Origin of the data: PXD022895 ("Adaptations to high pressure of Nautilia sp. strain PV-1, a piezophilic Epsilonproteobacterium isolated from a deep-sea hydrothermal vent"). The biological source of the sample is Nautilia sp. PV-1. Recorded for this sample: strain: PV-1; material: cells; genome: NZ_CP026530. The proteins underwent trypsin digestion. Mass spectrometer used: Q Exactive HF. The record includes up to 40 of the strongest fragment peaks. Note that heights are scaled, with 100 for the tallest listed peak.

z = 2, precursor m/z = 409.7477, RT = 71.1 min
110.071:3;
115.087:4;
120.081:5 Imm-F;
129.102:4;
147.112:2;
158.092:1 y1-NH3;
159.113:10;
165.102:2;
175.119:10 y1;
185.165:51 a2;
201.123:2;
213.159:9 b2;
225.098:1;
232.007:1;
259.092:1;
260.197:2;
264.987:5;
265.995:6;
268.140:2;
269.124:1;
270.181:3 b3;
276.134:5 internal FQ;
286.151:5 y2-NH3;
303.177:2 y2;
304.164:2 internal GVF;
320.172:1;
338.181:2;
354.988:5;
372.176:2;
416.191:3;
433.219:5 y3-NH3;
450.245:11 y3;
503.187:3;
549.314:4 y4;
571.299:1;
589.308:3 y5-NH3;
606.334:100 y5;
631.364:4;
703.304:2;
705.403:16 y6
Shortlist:
1. LVGVFQR - almost certain
Modified residues: none
Chemical formula: C38H63N11O9
Matched intensity: 77%
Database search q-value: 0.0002
Protein match: Small ribosomal subunit protein uS4 (rpsD, B9L6T8)
Position in protein: 180-186